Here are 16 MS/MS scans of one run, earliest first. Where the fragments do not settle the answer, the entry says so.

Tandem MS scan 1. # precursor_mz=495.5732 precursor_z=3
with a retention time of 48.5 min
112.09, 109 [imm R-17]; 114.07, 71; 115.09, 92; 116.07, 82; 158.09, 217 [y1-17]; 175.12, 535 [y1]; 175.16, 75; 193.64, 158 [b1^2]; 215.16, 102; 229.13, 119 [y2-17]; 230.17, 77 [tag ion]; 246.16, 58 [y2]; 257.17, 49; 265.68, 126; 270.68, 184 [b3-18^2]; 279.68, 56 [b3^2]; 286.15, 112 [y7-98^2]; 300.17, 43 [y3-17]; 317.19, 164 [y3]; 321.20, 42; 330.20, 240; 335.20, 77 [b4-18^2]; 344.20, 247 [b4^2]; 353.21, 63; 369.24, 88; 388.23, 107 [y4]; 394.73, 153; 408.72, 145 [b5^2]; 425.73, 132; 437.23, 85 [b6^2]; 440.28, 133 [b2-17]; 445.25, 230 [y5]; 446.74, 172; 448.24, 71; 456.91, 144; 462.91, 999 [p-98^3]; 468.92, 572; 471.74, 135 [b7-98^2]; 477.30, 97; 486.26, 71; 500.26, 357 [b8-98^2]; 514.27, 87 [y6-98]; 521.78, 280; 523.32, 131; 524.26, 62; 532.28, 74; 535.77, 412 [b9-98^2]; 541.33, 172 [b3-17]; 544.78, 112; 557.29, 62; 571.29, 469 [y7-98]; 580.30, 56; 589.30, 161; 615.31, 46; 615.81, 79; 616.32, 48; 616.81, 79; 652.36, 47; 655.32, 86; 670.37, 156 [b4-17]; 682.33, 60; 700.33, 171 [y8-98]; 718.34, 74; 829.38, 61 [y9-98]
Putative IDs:
1. (tmt)-RATEEGS(ph)GAAAR (99%)
Modified residues: a TMT 6/10/11-plex tag on the N-terminus and phosphorylation on S7
Chemical formula: C53[13C]4H99N19[15N]O24P
Theoretical neutral mass: 1483.6983 Da
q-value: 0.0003
Residues whose order the peaks leave open: A2-T3

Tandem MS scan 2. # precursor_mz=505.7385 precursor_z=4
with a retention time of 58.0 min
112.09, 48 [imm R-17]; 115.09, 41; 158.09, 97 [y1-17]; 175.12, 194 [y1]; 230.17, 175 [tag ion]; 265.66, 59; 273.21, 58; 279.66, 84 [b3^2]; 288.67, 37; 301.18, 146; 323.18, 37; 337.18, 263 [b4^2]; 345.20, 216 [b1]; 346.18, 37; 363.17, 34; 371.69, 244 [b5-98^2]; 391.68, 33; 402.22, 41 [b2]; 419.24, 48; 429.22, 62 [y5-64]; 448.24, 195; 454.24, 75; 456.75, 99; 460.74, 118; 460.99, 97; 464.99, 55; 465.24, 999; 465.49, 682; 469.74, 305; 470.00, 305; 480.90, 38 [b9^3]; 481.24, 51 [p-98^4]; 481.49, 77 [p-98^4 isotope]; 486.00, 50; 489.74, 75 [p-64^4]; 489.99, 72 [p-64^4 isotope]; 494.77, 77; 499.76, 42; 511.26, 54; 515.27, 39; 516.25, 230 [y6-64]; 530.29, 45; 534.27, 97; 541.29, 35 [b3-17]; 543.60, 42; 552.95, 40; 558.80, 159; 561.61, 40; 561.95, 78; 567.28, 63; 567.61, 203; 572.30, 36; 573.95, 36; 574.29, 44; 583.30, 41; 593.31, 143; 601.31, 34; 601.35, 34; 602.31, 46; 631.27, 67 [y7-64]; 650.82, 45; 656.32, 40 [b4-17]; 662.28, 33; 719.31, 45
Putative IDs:
1. (tmt)-DGRDS(ph)GAK(tmt)DSGGGM(ox)R (75%)
2. (tmt)-DGRDSGAK(tmt)DS(ph)GGGM(ox)R (20%)
Positional isomers that this scan does not fully resolve.

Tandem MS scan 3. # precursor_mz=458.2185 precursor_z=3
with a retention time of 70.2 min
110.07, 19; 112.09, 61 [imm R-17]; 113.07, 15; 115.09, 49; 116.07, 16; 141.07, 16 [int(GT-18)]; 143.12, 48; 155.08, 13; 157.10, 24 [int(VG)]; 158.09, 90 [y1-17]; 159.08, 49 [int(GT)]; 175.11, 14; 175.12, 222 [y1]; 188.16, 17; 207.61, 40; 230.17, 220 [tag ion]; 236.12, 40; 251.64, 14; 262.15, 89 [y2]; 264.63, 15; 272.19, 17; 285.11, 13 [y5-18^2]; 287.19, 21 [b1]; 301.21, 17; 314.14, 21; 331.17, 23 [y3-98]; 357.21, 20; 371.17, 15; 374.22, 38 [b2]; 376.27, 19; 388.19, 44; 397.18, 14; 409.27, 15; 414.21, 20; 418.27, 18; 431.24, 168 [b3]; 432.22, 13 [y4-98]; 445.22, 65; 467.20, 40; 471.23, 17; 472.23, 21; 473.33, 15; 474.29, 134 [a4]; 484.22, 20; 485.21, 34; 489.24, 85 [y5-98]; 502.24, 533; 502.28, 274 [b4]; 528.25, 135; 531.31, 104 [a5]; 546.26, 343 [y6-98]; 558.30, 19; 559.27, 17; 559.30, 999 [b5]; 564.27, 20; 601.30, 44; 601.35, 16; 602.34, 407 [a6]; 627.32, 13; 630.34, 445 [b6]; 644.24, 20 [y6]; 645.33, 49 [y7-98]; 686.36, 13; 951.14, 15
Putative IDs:
1. (tmt)-GSGAGAVGGTS(ph)SR (70%)
2. (tmt)-GSGAGAVGGT(ph)SSR (20%)
3. (tmt)-GSGAGAVGGTSS(ph)R (10%)
Positional isomers that this scan does not fully resolve.

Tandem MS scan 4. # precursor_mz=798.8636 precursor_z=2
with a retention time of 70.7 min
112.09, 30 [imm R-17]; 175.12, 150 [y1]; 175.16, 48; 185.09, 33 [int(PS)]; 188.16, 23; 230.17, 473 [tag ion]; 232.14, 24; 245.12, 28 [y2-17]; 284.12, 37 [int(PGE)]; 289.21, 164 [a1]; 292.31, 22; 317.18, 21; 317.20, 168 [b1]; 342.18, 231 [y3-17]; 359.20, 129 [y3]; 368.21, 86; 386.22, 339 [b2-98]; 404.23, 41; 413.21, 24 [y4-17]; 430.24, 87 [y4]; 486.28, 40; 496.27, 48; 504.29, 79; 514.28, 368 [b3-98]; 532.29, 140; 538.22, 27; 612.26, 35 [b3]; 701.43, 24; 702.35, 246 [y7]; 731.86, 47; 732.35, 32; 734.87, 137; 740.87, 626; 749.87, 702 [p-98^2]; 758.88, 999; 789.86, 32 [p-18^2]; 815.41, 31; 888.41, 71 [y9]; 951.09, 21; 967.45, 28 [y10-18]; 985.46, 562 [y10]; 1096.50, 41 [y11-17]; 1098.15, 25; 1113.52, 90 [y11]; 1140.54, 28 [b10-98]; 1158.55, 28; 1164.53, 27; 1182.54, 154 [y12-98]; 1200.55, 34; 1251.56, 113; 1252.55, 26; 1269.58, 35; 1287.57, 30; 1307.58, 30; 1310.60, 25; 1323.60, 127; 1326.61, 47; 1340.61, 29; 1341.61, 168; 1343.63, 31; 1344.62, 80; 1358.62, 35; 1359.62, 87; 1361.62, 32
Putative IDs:
1. (tmt)-SS(ph)QPGEGSQAPSR (98%)
Modified residues: a TMT 6/10/11-plex tag on the N-terminus and phosphorylation on S2
Chemical formula: C58[13C]4H103N19[15N]O27P
Theoretical neutral mass: 1595.7144 Da
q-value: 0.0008
Residues whose order the peaks leave open: G5-E6, G7-Q9, P11-S12

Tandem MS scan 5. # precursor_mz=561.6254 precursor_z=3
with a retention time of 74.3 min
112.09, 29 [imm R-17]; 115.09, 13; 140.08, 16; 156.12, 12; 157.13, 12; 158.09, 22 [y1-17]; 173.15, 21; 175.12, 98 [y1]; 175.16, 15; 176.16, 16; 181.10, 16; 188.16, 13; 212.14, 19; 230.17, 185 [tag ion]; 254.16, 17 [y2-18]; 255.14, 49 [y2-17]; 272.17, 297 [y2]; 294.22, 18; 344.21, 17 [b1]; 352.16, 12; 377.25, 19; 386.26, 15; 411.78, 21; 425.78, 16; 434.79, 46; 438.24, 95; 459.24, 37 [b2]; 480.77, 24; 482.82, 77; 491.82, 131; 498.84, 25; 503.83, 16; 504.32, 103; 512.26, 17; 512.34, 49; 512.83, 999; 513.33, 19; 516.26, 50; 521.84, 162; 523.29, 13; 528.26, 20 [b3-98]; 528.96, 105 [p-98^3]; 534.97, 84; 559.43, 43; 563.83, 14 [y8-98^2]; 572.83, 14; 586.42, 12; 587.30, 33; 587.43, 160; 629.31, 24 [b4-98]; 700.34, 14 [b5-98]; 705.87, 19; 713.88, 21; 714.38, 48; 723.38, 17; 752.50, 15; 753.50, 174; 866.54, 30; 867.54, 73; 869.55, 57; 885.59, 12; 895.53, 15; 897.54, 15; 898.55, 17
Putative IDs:
1. (tmt)-NDS(ph)TAQQK(tmt)PR (70%)
2. (tmt)-NDST(ph)AQQK(tmt)PR (25%)
Positional isomers that this scan does not fully resolve.

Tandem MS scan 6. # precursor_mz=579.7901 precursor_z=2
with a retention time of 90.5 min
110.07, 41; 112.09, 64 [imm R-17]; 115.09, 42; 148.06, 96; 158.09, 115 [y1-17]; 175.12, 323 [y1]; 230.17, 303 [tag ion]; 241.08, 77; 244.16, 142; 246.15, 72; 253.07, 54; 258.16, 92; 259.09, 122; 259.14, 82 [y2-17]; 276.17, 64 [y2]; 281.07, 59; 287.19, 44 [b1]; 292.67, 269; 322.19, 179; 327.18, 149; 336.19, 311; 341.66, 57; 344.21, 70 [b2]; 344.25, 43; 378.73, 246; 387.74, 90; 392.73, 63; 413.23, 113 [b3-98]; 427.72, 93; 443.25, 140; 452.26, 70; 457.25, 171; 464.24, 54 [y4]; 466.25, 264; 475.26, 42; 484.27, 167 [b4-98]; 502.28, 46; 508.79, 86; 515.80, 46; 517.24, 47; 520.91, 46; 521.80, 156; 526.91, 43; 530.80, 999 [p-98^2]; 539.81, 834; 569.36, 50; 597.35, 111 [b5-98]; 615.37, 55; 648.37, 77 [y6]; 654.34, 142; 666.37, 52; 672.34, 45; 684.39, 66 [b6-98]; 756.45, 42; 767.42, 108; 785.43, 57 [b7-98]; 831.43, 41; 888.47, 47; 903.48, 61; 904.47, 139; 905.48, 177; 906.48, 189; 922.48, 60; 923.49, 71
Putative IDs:
1. (tmt)-GGS(ph)ALSTTR (99%)
Modified residues: a TMT 6/10/11-plex tag on the N-terminus and phosphorylation on S3
Chemical formula: C41[13C]4H81N13[15N]O19P
Theoretical neutral mass: 1157.5645 Da
Residues whose order the peaks leave open: A4-L5, S6-T7

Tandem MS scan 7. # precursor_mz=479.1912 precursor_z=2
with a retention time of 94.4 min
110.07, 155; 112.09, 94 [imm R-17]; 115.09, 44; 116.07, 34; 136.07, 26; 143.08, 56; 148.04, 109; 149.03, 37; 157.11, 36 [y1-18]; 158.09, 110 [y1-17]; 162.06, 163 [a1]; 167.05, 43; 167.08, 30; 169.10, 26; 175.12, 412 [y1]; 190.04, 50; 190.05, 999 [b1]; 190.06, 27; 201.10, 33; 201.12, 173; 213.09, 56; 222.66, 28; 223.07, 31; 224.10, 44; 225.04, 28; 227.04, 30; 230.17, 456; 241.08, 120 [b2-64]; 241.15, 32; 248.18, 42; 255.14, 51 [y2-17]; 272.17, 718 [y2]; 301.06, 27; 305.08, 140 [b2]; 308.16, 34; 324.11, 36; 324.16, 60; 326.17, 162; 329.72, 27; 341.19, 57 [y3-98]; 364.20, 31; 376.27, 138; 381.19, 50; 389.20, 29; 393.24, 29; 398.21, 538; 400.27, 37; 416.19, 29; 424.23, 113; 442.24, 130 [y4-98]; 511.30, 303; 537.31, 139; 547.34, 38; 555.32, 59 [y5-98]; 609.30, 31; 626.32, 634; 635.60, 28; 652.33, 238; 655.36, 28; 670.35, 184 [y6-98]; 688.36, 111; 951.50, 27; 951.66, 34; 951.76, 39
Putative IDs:
1. (ac)-M(ox)DITS(ph)PR (90%)
2. (ac)-M(ox)DIT(ph)SPR (5%)
Positional isomers that this scan does not fully resolve.
Modified residues: acetylation on the N-terminus, oxidation on M1 and phosphorylation on S5
Chemical formula: C35H61N10O17PS
Theoretical neutral mass: 956.3674 Da
Residues whose order the peaks leave open: I3-S5

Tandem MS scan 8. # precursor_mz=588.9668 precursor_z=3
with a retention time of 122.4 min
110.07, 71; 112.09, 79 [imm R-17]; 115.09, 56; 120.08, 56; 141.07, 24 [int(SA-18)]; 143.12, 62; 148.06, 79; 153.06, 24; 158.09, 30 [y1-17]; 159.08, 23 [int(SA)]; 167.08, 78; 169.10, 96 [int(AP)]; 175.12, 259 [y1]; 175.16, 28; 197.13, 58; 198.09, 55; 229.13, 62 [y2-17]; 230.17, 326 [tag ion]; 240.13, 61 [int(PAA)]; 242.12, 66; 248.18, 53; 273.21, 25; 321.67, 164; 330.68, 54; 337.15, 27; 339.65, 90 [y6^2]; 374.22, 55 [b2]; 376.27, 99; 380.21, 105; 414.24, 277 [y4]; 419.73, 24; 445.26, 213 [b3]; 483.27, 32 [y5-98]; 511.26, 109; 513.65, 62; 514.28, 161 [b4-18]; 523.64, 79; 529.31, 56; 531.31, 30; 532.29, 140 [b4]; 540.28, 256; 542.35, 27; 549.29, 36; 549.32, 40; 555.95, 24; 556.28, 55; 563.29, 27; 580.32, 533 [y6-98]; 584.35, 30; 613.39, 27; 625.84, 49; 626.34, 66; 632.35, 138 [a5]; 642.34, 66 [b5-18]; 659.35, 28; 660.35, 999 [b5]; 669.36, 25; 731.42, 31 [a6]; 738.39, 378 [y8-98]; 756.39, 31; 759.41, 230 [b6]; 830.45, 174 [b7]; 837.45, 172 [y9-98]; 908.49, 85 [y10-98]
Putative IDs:
1. (tmt)-GSASQVAVSAPS(ph)PAAR (98%)
Modified residues: a TMT 6/10/11-plex tag on the N-terminus and phosphorylation on S12
Chemical formula: C68[13C]4H123N21[15N]O27P
Theoretical neutral mass: 1763.8770 Da
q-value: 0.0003
Residues whose order the peaks leave open: G1-S2, V8-A10, P11-S12, P13-A15

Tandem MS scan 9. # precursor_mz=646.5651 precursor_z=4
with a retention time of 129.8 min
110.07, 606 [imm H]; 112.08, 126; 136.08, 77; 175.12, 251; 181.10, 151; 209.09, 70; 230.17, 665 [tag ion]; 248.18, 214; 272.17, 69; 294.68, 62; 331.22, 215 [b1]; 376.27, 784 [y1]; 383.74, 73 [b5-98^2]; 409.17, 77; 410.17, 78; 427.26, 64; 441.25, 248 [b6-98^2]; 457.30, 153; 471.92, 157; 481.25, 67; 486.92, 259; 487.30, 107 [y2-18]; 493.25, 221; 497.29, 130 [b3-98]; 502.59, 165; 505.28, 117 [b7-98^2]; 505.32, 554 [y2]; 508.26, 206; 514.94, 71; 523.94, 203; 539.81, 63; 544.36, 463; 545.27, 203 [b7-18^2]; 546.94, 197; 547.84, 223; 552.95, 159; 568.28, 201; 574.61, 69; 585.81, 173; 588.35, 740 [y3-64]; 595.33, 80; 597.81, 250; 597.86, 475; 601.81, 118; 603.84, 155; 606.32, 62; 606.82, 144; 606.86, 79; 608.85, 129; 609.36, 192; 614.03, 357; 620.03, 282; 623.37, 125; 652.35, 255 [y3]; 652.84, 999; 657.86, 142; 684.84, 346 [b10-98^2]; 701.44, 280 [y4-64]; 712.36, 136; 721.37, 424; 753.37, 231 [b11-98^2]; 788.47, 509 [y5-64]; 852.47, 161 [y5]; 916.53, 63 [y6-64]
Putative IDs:
1. (tmt)-TPS(ph)LRDQPM(ox)DHQSLM(ox)EK(tmt) (95%)
2. (tmt)-T(ph)PSLRDQPM(ox)DHQSLM(ox)EK(tmt) (5%)
Positional isomers that this scan does not fully resolve.
Modified residues: a TMT 6/10/11-plex tag on the N-terminus, phosphorylation on S3, oxidation on M9, oxidation on M15 and a TMT 6/10/11-plex tag on K17
Chemical formula: C99[13C]8H178N27[15N]2O38PS2
Theoretical neutral mass: 2582.2276 Da
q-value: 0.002
Residues whose order the peaks leave open: P2-Q12, S13-L14

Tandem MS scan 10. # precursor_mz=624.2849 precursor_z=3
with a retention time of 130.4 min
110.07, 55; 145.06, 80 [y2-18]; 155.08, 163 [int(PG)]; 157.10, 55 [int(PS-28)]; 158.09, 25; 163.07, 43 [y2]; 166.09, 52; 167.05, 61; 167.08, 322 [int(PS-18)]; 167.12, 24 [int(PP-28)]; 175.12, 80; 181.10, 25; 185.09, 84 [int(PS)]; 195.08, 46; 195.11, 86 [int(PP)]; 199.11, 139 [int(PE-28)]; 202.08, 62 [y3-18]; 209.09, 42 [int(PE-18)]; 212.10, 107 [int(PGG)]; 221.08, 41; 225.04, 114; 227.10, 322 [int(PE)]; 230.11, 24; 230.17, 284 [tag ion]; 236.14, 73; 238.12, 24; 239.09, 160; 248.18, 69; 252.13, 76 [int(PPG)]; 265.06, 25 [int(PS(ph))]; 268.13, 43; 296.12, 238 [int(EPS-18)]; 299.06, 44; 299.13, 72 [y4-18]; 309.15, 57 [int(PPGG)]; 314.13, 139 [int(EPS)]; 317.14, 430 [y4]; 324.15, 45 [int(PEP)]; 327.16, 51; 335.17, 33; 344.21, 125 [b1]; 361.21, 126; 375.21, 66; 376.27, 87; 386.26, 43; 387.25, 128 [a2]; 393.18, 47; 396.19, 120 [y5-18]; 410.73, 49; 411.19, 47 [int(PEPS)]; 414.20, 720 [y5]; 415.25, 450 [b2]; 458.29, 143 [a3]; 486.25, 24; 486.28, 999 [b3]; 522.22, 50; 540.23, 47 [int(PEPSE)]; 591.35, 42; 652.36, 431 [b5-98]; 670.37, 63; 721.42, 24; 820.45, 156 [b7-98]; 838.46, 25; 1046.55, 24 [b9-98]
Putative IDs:
1. (tmt)-NAAPS(ph)PAPEPSEPPGGS (65%)
2. (tmt)-NAAPSPAPEPS(ph)EPPGGS (35%)
Positional isomers that this scan does not fully resolve.

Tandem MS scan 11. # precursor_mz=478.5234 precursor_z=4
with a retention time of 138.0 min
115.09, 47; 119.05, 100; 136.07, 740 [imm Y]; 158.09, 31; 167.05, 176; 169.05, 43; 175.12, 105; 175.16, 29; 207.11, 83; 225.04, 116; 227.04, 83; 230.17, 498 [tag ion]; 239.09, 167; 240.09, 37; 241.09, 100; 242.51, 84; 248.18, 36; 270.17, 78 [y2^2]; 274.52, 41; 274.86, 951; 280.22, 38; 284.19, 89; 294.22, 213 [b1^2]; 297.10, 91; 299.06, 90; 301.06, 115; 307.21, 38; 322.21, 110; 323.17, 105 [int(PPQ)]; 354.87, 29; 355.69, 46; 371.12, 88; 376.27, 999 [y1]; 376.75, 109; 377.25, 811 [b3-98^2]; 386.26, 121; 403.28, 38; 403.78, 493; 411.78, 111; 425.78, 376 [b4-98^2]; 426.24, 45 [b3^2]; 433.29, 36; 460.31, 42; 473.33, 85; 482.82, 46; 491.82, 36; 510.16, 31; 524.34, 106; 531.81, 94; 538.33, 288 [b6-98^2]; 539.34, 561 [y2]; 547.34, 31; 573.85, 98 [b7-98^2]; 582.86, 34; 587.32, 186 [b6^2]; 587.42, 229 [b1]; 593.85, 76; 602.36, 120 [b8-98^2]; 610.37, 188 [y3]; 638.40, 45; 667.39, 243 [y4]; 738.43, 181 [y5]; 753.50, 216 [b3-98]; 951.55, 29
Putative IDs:
1. (tmt)-K(tmt)PS(ph)PPQAGAYK(tmt) (99%)
Modified residues: a TMT 6/10/11-plex tag on the N-terminus, a TMT 6/10/11-plex tag on K1, phosphorylation on S3 and a TMT 6/10/11-plex tag on K11
Chemical formula: C76[13C]12H143N17[15N]3O24P
Theoretical neutral mass: 1910.0635 Da
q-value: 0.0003
Residues whose order the peaks leave open: P2-S3, P4-Q6

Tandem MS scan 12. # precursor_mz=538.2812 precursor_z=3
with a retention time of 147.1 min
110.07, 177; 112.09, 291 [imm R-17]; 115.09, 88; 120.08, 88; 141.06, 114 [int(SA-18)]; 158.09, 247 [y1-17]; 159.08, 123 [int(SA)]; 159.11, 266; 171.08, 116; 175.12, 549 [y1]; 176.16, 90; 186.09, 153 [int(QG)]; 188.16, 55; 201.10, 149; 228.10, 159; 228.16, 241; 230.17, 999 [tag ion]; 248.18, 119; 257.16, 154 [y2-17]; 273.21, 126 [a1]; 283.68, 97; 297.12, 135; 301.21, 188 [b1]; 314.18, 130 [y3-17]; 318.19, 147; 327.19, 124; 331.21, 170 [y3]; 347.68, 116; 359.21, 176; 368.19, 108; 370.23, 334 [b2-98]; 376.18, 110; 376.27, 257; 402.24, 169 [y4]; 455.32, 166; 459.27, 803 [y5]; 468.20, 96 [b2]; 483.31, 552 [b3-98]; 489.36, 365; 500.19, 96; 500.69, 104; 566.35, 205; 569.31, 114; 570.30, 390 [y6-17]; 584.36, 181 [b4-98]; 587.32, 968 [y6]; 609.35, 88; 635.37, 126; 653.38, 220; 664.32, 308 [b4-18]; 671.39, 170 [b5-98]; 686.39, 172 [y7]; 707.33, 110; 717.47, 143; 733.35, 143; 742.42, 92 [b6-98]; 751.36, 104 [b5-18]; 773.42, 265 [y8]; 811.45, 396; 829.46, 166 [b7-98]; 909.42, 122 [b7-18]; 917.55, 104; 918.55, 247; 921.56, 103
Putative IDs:
1. (tmt)-AS(ph)LTSASVQGAGVR (99%)
Modified residues: a TMT 6/10/11-plex tag on the N-terminus and phosphorylation on S2
Chemical formula: C61[13C]4H115N19[15N]O25P
Theoretical neutral mass: 1611.8184 Da
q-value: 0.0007
Residues whose order the peaks leave open: L3-A6, G12-V13

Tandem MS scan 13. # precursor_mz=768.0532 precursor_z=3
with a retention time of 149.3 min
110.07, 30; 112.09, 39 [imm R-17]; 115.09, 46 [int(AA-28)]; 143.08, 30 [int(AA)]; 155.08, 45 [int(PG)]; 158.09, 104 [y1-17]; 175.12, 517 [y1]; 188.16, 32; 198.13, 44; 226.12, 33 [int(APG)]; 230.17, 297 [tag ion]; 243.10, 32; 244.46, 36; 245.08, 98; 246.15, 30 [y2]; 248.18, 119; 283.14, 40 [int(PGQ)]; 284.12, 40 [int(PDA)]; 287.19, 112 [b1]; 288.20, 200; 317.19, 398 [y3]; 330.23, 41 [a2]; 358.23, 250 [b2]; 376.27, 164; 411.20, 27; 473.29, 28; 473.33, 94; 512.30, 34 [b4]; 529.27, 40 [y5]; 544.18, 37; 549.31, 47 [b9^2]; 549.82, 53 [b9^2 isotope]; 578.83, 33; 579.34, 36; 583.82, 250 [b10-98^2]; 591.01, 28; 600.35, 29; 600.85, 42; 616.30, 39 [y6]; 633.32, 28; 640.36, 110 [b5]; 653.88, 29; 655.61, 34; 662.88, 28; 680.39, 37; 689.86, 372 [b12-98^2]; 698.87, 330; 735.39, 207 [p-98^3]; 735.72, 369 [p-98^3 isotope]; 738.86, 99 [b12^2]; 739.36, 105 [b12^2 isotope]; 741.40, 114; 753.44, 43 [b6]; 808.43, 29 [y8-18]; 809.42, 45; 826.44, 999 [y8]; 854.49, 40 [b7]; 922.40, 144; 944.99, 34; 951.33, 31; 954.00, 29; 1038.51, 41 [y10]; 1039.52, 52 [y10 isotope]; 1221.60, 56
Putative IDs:
1. (tmt)-GAPGQLTSRS(ph)PDPLSPDAAR (95%)
Modified residues: a TMT 6/10/11-plex tag on the N-terminus and phosphorylation on S10
Chemical formula: C91[13C]4H158N28[15N]O35P
Theoretical neutral mass: 2301.1317 Da
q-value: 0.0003
Residues whose order the peaks leave open: P3-G4, S8-R9, P11-D12, P13-L14, P16-D17

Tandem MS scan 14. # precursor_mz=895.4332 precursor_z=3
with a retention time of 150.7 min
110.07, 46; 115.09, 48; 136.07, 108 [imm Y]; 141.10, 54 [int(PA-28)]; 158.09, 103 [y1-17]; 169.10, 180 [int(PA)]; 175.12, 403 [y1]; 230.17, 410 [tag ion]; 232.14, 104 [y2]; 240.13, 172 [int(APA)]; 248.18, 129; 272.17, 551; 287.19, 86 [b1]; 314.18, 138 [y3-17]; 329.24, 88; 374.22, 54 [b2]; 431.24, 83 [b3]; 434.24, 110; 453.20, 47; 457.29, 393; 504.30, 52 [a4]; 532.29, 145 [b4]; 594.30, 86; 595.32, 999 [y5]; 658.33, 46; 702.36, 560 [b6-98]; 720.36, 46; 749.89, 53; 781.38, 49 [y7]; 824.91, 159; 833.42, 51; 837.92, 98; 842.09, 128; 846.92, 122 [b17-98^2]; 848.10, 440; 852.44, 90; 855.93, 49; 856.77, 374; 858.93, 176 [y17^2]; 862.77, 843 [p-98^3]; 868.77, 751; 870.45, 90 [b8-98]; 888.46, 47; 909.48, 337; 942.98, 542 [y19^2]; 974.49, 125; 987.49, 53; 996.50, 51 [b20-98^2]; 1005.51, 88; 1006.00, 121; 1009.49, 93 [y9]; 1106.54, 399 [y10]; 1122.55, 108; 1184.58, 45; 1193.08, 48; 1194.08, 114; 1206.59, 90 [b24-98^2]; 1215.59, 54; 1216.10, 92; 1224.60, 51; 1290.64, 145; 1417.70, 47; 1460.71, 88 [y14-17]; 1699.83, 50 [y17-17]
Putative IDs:
1. (tmt)-GSGTTS(ph)PAPAAGTGRPDLADTYVGR (85%)
2. (tmt)-GSGTT(ph)SPAPAAGTGRPDLADTYVGR (15%)
Positional isomers that this scan does not fully resolve.
Modified residues: a TMT 6/10/11-plex tag on the N-terminus and phosphorylation on S6
Chemical formula: C107[13C]4H180N32[15N]O42P
Theoretical neutral mass: 2683.2806 Da
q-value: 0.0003
Residues whose order the peaks leave open: T5-S6, P7-A8, P9-R15, D17-L18, A19-D20, T21-V23

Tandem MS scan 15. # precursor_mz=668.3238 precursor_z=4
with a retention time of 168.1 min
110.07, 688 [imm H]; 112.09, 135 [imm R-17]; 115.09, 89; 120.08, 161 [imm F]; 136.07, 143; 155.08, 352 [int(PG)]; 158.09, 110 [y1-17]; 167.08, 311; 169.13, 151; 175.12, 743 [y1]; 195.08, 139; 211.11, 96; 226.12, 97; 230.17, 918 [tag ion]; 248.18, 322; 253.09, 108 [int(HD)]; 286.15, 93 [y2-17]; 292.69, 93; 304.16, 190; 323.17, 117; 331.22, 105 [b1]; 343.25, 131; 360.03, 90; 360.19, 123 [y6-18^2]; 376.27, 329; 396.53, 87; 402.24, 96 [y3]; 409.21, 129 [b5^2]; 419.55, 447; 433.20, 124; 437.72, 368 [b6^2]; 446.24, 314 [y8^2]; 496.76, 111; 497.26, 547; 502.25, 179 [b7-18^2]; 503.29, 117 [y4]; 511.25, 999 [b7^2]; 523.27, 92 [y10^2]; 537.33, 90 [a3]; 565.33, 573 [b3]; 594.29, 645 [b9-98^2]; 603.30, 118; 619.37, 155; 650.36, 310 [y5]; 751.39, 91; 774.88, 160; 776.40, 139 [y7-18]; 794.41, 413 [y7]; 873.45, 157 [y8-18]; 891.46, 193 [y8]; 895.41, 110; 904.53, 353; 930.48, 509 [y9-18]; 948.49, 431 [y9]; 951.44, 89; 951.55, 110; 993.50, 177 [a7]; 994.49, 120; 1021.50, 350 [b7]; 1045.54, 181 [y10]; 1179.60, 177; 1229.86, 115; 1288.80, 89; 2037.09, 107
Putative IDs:
1. (tmt)-TPHHDGFPS(ph)PVGSPGPGSFTVQR (70%)
2. (tmt)-TPHHDGFPSPVGS(ph)PGPGSFTVQR (30%)
Positional isomers that this scan does not fully resolve.

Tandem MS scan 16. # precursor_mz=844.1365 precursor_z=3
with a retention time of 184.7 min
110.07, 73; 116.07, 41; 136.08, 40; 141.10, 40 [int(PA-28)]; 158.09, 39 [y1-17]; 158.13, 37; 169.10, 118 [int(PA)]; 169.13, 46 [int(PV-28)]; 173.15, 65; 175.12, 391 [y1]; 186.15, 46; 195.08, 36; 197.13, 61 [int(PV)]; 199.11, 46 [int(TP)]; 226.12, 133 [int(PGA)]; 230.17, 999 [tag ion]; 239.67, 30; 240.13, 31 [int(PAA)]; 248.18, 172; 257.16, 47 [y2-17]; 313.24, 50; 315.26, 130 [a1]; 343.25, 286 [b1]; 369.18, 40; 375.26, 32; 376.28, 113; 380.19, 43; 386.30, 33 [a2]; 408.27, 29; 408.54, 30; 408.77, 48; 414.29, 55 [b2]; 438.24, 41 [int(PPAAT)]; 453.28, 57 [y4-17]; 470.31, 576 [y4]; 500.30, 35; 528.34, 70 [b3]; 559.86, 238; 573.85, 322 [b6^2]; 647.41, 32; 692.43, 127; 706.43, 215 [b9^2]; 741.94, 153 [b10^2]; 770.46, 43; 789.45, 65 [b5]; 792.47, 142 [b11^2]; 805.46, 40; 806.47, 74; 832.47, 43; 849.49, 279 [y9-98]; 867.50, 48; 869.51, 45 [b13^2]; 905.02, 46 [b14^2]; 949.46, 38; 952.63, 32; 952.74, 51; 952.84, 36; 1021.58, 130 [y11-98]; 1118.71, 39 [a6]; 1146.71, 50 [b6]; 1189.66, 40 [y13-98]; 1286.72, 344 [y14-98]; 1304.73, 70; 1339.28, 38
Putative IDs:
1. (tmt)-LANFNK(tmt)PPAATPGAAT(ph)PVVR (95%)
Modified residues: a TMT 6/10/11-plex tag on the N-terminus, a TMT 6/10/11-plex tag on K6 and phosphorylation on T16
Chemical formula: C106[13C]8H187N28[15N]2O32P
Theoretical neutral mass: 2529.3874 Da
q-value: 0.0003
Residues whose order the peaks leave open: F4-N5, P7-A9, P12-G13, A15-T16, P17-V19

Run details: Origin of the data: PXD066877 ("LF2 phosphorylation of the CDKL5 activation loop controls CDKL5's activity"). Species of origin: Chlamydomonas reinhardtii. Protease for the digest: trypsin. Peptides were fragmented with HCD.